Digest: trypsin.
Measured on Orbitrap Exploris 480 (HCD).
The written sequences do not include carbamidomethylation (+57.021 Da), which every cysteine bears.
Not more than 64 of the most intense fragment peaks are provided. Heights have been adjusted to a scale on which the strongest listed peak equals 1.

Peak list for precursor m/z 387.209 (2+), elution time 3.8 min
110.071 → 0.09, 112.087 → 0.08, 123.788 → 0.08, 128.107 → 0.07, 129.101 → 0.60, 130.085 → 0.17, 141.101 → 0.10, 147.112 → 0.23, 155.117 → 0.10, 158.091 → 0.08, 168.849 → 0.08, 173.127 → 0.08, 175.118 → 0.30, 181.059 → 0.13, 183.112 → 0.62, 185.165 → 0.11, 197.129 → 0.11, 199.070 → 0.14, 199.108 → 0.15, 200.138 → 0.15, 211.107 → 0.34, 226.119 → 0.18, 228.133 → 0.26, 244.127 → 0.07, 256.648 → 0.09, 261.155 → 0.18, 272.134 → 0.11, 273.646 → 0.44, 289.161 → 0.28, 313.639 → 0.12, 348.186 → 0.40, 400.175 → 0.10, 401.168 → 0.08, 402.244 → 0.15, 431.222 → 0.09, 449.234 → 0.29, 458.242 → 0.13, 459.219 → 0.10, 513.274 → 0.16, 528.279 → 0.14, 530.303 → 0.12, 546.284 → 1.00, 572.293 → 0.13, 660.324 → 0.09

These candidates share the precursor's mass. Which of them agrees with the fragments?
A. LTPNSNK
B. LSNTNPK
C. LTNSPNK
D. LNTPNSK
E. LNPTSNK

Answer: E

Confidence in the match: 0.99
Annotation:
m/z 129.10: y1-H2O
m/z 130.09: y1-NH3
m/z 147.11: y1
m/z 199.11: int(PT)
m/z 200.14: a2
m/z 211.11: b2-NH3
m/z 228.13: b2
m/z 244.13: y2-NH3
m/z 261.16: y2
m/z 273.65: y5++
m/z 348.19: y3
m/z 431.22: y4-H2O
m/z 449.23: y4
m/z 528.28: y5-H2O
m/z 546.28: y5
m/z 660.32: y6